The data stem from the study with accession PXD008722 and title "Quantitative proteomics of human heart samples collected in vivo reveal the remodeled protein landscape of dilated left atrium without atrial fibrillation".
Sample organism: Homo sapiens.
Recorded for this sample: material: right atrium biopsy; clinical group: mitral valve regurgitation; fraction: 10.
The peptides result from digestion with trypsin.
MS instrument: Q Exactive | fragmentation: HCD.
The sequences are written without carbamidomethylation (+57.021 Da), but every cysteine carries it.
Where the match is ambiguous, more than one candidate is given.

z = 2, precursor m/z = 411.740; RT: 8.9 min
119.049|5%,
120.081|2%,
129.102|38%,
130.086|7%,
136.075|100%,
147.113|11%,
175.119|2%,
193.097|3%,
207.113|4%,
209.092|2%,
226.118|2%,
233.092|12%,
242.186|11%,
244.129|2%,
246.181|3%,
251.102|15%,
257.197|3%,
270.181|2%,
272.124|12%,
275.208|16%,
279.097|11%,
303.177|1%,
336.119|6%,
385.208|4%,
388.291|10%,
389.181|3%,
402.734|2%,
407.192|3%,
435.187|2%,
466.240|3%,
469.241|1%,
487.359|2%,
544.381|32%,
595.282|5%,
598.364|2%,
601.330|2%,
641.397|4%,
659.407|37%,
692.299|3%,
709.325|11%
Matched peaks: 129.102 (y1-H2O) | 130.086 (y1-NH3) | 136.075 (imm(Y)) | 147.113 (y1) | 242.186 (internal-IK) | 251.102 (a2) | 257.197 (y2-H2O) | 270.181 (internal-GVI) | 272.124 (internal-DGV) | 275.208 (y2) | 279.097 (b2) | 336.119 (b3) | 385.208 (internal-DGVI) | 388.291 (y3) | 402.734 (prec-H2O^2) | 407.192 (a4) | 435.187 (b4) | 487.359 (y4) | 544.381 (y5) | 641.397 (y6-H2O) | 659.407 (y6)
Match: YDGVIKK
Conf.: high, 99%
Other contenders: none found
Modifications: none
Elemental formula: C38H63N9O11
Monoisotopic mass: 821.4647 Da
Matched intensity: 83%
Bond coverage: 6 of 6
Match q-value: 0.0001
Protein match: Lipoamide acyltransferase component of branched-chain alpha-keto acid dehydrogenase complex, mitochondrial (DBT, P11182)
Residues: 114-120
Taxon: Homo sapiens
Neutral mass: 821.465 Da